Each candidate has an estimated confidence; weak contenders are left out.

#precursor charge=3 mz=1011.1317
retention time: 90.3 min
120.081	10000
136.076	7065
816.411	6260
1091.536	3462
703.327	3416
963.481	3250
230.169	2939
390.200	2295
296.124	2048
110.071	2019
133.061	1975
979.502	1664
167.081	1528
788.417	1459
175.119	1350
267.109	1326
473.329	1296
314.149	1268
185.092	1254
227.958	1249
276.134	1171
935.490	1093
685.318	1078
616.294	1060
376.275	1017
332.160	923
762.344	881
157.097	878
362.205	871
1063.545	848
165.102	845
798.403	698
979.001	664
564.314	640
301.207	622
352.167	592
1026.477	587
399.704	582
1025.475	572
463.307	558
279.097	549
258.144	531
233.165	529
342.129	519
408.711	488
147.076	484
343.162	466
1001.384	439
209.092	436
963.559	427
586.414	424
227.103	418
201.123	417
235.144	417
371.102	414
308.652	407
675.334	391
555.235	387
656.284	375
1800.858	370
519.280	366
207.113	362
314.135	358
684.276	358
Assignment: [TMT6plex]-C[Carbamidomethyl]PESLFQPSFLGMESC[Carbamidomethyl]GIHETVYN
Certainty: fairly confident, 90%
Modifications: a TMT 6/10/11-plex tag on the N-terminus, carbamidomethylation on C1 and carbamidomethylation on C16; Calculated monoisotopic mass: 3030.3765 Da; Intensity explained: 76%; Cleavages seen: 9 of 23; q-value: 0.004; Observed mass: 3030.373 Da; Termini: one end was not made by the enzyme
Fragment ions: 120.081 is imm(F), 136.076 is imm(Y), 816.411 is b5, 1091.536 is b7, 703.327 is b4, 963.481 is b6, 230.169 is cleaved tag, 390.200 is b1, 296.124 is y2, 110.071 is imm(H), 133.061 is y1, 167.081 is int. PS-H2O, 788.417 is a5, 267.109 is int. HE, 314.149 is int. PSF-H2O, 185.092 is int. PS, 276.134 is int. FQ, 935.490 is a6, 685.318 is b4-H2O, 616.294 is b3, 332.160 is int. PSF, 762.344 is y6, 157.097 is int. PS-CO, 362.205 is a1, 1063.545 is a7, 798.403 is b5-H2O, 279.097 is y2-NH3, 209.092 is int. PE-H2O, 227.103 is int. PE, 201.123 is int. SL, 675.334 is a4, 314.135 is int. PES

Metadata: Origin (species): Drosophila melanogaster. The study asks how the Cul4-DDB1 substrate receptor BRWD3 controls H3K4 methylation in Drosophila. Anti-HA immunoprecipitates from embryos expressing BRWD3-HA and from Oregon-R control embryos (three biological replicates each) were TMT-labelled, pooled and analysed together to find BRWD3 interactors. Sample details: material: embryos; time: 18-24 h after egg laying; extract: anti-HA immunoprecipitation; mixed conditions: BRWD3-HA IP and Oregon-R control IP, 3 replicates each. Peptides were generated by digestion with trypsin. Mass spectrometer: Orbitrap Fusion. Fragmentation method: HCD.